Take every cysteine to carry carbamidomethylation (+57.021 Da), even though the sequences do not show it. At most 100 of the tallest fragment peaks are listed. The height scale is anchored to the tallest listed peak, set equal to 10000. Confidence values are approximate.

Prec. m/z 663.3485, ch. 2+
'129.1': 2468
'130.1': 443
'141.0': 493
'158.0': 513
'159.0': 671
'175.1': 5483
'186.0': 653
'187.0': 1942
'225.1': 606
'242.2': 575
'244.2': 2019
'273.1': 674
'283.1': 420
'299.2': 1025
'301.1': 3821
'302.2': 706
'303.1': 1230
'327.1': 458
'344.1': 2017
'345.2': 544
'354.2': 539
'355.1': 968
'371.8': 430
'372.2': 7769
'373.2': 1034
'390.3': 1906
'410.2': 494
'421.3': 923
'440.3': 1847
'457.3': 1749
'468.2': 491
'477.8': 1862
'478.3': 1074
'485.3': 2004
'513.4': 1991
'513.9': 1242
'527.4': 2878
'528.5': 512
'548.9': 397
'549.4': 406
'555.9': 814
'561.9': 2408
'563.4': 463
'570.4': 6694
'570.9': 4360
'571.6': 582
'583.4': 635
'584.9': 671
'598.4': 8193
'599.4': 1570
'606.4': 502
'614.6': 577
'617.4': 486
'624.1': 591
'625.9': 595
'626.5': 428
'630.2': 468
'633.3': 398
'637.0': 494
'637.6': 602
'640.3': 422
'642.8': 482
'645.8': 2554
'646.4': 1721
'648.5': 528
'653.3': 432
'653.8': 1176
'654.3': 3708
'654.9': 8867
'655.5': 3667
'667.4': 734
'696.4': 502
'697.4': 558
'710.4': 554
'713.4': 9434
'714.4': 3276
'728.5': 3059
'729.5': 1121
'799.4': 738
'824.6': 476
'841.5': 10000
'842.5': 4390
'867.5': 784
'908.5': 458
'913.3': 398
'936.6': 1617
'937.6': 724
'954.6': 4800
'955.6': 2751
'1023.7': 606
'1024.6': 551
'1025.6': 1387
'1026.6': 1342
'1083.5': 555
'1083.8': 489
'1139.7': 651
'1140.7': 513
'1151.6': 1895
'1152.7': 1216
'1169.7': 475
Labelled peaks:
175.1  y1
390.3  y3
527.4  y4
598.4  y5
713.4  y6
841.5  y7
421.3  y7²⁺
954.6  y8
477.8  y8²⁺
1025.6  y9
513.4  y9²⁺
1139.7  y10
570.4  y10²⁺
187.0  b2
301.1  b3
372.2  b4
485.3  b5
728.5  b7
799.4  b8
1023.7  b10
1151.6  b11
696.4  y6-NH3
824.6  y7-NH3
283.1  b3-H2O
354.2  b4-H2O
355.1  b4-NH3
468.2  b5-NH3
710.4  b7-H2O
457.3  a5
908.5  a9
936.6  b9 or y8-H2O
654.3  precursor-H2O²⁺
373.2  b4 isotope
528.5  y4 isotope
599.4  y5 isotope
714.4  y6 isotope
729.5  b7 isotope
842.5  y7 isotope
955.6  y8 isotope
1140.7  y10 isotope
1152.7  b11 isotope
Putative peptide: GENALKDAHSKR
Confidence: 99%
Modified residues: none | Calculated monoisotopic mass: 1324.6848 Da | Mass error: -1.7 ppm | Backbone bonds with an ion: 10 of 11 | Source protein: Keratin, type II cytoskeletal 4 (KRT4, P19013) | Position in protein: 390-401 | Measured neutral mass: 1324.682 Da | Order not shown by the fragments: G1-E2

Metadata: Material from Homo sapiens was analysed. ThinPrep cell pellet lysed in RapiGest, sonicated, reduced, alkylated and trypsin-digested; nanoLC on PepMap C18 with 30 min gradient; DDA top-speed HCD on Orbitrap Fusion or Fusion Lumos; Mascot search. The sample: material: cervical cytology cells (ThinPrep liquid-based sample); method: Orbitrap Fusion, DDA. Proteolysis was carried out with trypsin. Expect fragment mass errors of up to 0.5 m/z.